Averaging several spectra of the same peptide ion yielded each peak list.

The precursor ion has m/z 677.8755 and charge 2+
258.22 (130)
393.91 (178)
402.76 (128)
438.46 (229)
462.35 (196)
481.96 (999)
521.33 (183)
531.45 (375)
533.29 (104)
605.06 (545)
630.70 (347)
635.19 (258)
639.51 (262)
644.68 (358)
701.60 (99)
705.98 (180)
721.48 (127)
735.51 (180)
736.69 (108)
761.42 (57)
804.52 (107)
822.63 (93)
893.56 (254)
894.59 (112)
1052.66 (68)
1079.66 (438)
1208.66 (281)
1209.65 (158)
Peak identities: 462.35 [y4], 533.29 [y5], 735.51 [y7], 521.33 [b5], 721.48 [b7], 822.63 [b8], 893.56 [b9], 1079.66 [b11], 1208.66 [b12], 605.06 [b12 2+], 258.22 [y2-H2O], 1052.66 [y10-H2O], 804.52 [b8-H2O], 481.96 [b10-H2O 2+], 531.45 [b11-H2O 2+], 736.69 [y7 iso1], 894.59 [b9 iso1], 1209.65 [b12 iso1]
Likeliest peptide: RAGVHVTTASVEK, probability 0.99
Chemical formula: C57H99N19O19; Intensity explained: 68%; Backbone bonds with an ion: 7 of 12; Stretches of unproven order: R1-H5, S10-V11

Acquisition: Sample origin: Plasmodium falciparum. Fragmentation type: CID. Fragments were measured at unit resolution, so match them within 0.5 m/z.